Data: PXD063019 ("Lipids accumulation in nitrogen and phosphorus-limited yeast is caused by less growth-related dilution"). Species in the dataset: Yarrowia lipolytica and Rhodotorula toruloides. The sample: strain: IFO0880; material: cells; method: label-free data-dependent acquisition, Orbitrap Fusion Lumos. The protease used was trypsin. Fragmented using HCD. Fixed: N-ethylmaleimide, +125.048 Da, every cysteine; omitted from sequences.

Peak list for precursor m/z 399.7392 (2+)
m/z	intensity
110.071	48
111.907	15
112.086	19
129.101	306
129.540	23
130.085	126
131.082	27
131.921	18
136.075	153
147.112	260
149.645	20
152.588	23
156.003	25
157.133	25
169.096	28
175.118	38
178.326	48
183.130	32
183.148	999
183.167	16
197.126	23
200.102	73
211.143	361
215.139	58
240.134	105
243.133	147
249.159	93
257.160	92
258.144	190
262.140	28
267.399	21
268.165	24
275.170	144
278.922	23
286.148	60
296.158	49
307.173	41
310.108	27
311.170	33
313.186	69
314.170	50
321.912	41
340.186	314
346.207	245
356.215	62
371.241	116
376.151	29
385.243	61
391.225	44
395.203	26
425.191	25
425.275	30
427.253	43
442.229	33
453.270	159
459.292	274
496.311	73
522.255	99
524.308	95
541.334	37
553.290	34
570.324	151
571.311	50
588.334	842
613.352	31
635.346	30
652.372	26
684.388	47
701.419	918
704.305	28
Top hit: PLELAQK - 70%; PLEIAQK - 30%
Mass alone cannot separate the I and L versions.
Neutral mass: 797.464 Da
Matched peaks under the best match: 129.101 -> y1-H2O, 130.085 -> y1-NH3, 147.112 -> y1, 183.148 -> a2, 200.102 -> int AQ, 211.143 -> b2, 215.139 -> int LE-CO, 243.133 -> int LE, 257.160 -> y2-H2O, 258.144 -> y2-NH3, 275.170 -> y2, 296.158 -> int ELA-H2O, 313.186 -> int LAQ, 314.170 -> int ELA, 340.186 -> b3, 346.207 -> y3, 356.215 -> int LEL, 391.225 -> p-NH3++, 425.275 -> a4, 427.253 -> int LELA, 442.229 -> int ELAQ, 453.270 -> b4, 459.292 -> y4, 496.311 -> a5, 524.308 -> b5, 570.324 -> y5-H2O, 571.311 -> y5-NH3, 588.334 -> y5, 652.372 -> b6, 684.388 -> y6-NH3, 701.419 -> y6